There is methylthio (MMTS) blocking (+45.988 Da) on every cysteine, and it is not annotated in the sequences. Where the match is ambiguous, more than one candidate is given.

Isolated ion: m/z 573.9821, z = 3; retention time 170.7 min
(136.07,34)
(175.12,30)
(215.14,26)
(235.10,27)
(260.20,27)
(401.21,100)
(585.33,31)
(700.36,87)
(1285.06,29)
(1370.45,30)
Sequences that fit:
* YALFLDALLDALPER, very likely
Formula: C81H126N18O23 | Monoisotopic mass: 1718.9243 Da | Error: +0.1 ppm | Bonds covered: 5 of 14 | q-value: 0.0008 | Source protein: E3 ubiquitin-protein ligase listerin (RKR1, Q04781) | Order not fixed by the main ion series: Y1-A2, L3-L9, A11-L12, P13-E14
Fragment ions: imm. Y (136.07) | y1 (175.12) | b2 (235.10) | y3 (401.21) | y5 (585.33) | y6 (700.36)

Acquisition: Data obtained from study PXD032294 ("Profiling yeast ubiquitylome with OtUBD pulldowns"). The sample under study is from Saccharomyces cerevisiae. Sample conditions: material: whole cell lysate, affinity pulldown eluate; medium: YPD; time: mid-exponential phase. Protease used: trypsin. Recorded on Q Exactive.